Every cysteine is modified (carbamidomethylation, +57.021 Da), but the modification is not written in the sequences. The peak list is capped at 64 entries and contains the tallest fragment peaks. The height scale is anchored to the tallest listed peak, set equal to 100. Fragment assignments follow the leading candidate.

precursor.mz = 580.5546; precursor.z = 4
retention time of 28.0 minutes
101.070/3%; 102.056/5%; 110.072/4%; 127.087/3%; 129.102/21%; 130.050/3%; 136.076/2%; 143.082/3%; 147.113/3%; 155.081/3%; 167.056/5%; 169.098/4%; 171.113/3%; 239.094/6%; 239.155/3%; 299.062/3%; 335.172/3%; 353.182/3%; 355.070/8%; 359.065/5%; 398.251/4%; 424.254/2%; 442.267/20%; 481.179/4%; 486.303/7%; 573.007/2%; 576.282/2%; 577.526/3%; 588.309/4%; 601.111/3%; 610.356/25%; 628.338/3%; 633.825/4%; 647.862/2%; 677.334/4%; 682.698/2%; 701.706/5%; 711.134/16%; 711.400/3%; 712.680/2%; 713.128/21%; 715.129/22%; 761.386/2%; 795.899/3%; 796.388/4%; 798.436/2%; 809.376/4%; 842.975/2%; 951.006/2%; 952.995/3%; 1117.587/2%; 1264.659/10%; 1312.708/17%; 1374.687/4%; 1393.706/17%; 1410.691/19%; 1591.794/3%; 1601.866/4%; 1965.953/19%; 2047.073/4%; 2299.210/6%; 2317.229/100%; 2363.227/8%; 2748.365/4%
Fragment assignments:
- y1+ +K, 147.113
- y4+ +PPT, 442.267
- y6+ +PA, 610.356
- y7+ +T, 711.400
- y8+ +S, 798.436
- b4+, 398.251
- b13+, 1264.659
- b14+ +E, 1393.706
- b15++ +Q, 761.386
- y1-H2O+, 129.102
- y4-H2O+, 424.254
- b12-H2O++, 588.309
- b16-H2O++, 795.899
- b16-NH3++, 796.388
- imm(Q), 101.070
- imm(E), 102.056
Candidates, best first:
#1 GRALPDKSPPSSAEQSTPAPPTK (0.90)
Modifications: none | Molecular formula: C99H163N29O35 | Theoretical neutral mass: 2318.1866 Da | Mass error: +1.1 ppm | Matched intensity: 26% | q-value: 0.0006 | Protein match: Ladinin-1 (Lad1, P57016) | Position in protein: 321-343 | Species: Mus musculus | Measured neutral mass: 2318.189 Da

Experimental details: In terms of species, the sample is from Mus musculus. The proteins were cleaved with trypsin. Instrument: Q Exactive.